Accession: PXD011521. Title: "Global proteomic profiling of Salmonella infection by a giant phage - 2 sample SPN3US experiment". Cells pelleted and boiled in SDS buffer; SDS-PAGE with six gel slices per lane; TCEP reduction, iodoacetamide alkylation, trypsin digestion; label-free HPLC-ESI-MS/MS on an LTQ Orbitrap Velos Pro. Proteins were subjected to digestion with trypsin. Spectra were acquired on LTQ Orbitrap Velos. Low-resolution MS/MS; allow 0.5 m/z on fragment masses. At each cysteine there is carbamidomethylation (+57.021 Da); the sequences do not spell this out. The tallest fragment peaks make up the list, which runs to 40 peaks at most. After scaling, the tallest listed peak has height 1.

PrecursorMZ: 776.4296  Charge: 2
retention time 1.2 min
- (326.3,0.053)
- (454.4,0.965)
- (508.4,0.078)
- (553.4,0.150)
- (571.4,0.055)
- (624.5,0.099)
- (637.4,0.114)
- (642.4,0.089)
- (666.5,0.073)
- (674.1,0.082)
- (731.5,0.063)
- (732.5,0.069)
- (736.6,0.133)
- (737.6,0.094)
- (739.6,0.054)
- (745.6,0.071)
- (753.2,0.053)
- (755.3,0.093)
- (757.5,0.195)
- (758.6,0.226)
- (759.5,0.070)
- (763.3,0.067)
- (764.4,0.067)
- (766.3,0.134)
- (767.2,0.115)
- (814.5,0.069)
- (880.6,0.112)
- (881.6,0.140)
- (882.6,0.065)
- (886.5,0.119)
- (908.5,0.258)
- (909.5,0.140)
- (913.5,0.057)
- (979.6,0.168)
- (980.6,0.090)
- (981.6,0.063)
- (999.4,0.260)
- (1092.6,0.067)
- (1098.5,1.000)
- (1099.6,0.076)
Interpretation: (+42.01)-ASGTDEAVILVPPIK (confidence 0.35)
Neutral mass: 1550.845 Da
Marked peaks: y4 at 454.4, y5 at 553.4, y6 at 666.5, b9 at 886.5, b10 at 999.4, b11 at 1098.5, b8-18 at 755.3, b11 13C at 1099.6